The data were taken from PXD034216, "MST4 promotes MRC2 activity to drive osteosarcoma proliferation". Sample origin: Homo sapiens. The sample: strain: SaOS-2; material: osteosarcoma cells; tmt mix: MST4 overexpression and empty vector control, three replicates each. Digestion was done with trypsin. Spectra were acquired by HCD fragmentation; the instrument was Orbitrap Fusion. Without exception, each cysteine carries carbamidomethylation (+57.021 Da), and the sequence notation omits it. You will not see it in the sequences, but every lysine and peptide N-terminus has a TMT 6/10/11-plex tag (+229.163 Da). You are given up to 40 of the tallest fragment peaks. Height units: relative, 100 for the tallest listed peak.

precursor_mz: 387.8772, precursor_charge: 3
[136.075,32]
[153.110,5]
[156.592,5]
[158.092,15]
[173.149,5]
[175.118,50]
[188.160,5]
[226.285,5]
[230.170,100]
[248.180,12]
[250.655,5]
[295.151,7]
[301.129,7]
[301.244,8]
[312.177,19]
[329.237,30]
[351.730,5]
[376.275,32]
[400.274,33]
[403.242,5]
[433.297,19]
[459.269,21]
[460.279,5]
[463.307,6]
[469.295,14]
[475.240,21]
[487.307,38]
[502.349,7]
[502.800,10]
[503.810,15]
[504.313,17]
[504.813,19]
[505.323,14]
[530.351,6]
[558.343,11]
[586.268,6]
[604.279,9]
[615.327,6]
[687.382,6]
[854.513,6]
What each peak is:
175.118	y1
312.177	y2
156.592	y2++
475.240	y3
604.279	y4
329.237	b1
400.274	b2
487.307	b3
558.343	b4
687.382	b5
158.092	y1-NH3
295.151	y2-NH3
586.268	y4-H2O
469.295	b3-H2O
301.244	a1
530.351	a4
301.129	internal YH
136.075	imm(Y)
230.170	whole tag
Candidate: VASAEYHR
Assignment confidence: 99%
Calculated monoisotopic mass: 1160.6141 Da; Intensity explained: 65%; Bond coverage: 7 of 7; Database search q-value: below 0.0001; Source protein: Mortality factor 4-like protein 2 (MORF4L2, Q15014); Protein's organism: Homo sapiens; Order not fixed by the main ion series: none